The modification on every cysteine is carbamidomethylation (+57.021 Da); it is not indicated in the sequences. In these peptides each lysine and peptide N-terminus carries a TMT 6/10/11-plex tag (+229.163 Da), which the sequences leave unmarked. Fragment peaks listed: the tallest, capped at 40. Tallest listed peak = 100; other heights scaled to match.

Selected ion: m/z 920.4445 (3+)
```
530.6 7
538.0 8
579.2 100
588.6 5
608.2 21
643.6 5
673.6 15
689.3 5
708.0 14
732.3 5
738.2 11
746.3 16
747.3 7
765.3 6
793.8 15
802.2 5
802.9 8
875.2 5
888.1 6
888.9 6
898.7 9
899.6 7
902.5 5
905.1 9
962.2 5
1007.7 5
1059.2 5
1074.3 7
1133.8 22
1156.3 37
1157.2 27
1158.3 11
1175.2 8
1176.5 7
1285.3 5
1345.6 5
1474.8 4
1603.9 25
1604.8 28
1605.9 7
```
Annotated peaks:
- 689.3: y(6)+
- 746.3: y(7)+ +G
- 875.2: y(8)+ +E
- 962.2: y(9)+ +S
- 1059.2: y(10)+ +P
- 1156.3: y(11)+ +P
- 1285.3: y(12)+ +E
- 643.6: y(12)++
- 708.0: y(13)++ +E
- 732.3: b(5)+
- 1074.3: b(8)+ +DNL
- 1175.2: b(9)+ +T
- 1345.6: b(11)+ +GL
- 1474.8: b(12)+ +E
- 738.2: b(12)++
- 802.2: b(13)++ +E
- 579.2: y(11)++ or b(9)-H2O++
- 793.8: b(13)-H2O++ or b(13)-NH3++
- 747.3: y(7)+ 13C
- 1157.2: y(11)+ 13C
Match: GCVSVDNLTGLEEPPSEGPGSCLR
Conf.: firm
Mods: only the fixed ones
Precursor error: +0.4 ppm
Intensity explained: 57%
Bond coverage: 11 of 23
Source protein: NUAK family SNF1-like kinase 2 (NUAK2, Q9H093)
Location: 570-593
Organism: Homo sapiens

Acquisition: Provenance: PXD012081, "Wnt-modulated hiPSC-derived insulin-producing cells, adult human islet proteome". Taxonomy: Homo sapiens. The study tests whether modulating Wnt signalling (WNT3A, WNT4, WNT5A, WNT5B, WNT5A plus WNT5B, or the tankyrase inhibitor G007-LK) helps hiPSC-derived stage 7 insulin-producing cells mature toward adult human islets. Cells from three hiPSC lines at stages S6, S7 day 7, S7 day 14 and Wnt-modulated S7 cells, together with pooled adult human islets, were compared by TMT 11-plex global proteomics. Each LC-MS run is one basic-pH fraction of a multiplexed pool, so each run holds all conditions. Sample conditions: run type: fraction series; material: hiPSC-derived pancreatic endocrine cells and adult pancreatic islets (mixed in TMT pool); extract: basic pH reversed-phase peptide fraction. The peptides come from proteins digested with trypsin. Instrument = Orbitrap Fusion; fragmentation = CID. MS2 resolution: low (0.5 m/z tolerance).